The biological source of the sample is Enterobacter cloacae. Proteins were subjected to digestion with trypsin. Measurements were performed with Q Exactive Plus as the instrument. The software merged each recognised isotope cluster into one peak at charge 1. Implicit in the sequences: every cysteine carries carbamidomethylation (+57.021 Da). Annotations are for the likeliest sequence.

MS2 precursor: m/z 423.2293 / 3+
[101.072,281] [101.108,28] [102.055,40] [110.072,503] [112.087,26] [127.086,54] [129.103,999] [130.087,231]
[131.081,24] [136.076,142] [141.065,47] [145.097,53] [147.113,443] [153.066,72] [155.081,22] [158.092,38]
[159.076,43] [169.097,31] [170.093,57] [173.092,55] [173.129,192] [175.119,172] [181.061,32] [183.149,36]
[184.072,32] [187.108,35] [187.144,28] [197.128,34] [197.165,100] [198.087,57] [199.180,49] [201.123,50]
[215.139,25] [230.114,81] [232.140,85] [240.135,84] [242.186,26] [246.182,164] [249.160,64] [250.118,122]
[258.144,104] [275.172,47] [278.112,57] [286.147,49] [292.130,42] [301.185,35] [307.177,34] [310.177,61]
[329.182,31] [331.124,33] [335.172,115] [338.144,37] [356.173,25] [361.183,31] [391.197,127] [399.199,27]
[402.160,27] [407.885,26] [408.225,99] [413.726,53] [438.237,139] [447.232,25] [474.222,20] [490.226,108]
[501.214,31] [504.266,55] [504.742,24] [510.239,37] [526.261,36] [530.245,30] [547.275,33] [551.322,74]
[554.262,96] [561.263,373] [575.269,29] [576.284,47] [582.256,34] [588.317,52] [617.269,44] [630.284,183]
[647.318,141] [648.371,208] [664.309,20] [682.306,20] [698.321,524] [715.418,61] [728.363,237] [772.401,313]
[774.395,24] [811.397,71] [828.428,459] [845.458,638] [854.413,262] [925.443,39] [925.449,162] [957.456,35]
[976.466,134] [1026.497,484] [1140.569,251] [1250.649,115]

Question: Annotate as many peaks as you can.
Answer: 175.119 -> y1 +R, 232.140 -> y2 +G, 361.183 -> y3 +E, 490.226 -> y4 +E, 561.263 -> y5 +A, 698.321 -> y6 +H, 399.199 -> y7^2+ +V, 854.413 -> y8 +G, 925.449 -> y9 +A, 1026.497 -> y10 +T, 242.186 -> b2 +KI, 158.092 -> y1-NH3, 504.742 -> y10-H2O^2+, 101.108 -> a1, 230.114 -> internal TAG, 329.182 -> internal TAGV, 338.144 -> internal HAE, 102.055 -> imm(E), 110.072 -> imm(H), 112.087 -> imm(R-NH3)

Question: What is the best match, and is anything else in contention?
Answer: KITAGVHAEEGR, very strong